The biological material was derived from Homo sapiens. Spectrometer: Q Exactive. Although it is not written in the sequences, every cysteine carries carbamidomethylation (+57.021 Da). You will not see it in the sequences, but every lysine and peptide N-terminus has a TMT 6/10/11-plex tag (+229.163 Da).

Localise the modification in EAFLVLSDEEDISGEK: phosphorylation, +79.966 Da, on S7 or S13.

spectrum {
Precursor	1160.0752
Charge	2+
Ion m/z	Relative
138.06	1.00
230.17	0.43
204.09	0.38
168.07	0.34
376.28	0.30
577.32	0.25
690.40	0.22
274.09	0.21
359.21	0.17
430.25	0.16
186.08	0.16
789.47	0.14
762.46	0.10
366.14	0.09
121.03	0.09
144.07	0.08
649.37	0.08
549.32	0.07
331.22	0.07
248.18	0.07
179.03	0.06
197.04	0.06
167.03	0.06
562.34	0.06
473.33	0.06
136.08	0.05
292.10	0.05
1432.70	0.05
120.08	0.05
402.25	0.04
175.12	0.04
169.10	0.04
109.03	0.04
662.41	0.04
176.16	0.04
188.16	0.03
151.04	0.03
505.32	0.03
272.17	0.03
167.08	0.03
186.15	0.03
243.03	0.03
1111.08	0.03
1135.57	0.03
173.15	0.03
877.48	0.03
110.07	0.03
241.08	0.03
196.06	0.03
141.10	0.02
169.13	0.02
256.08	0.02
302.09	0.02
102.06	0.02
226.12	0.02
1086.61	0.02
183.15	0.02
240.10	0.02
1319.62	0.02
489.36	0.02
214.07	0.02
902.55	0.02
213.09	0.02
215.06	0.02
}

The modified residue is S7: EAFLVLS(ph)DEEDISGEK. y4 at 649.37, y5 at 762.46 and y8 at 1135.57 can be explained by S7 but not by S13.

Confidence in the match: 0.99
Matched peaks: 102.06: immonium E; 120.08: immonium F; 230.17: intact tag; 331.22: a1; 359.21: b1; 376.28: y1; 402.25: a2; 430.25: b2; 505.32: y2; 549.32: a3; 562.34: y3; 577.32: b3; 649.37: y4; 662.41: a4; 690.40: b4; 762.46: y5; 789.47: b5; 877.48: y6; 902.55: b6; 1086.61: b8-H3PO4; 1111.08: precursor-H3PO4 2+; 1135.57: y8; 1319.62: y10-H3PO4; 1432.70: y11-H3PO4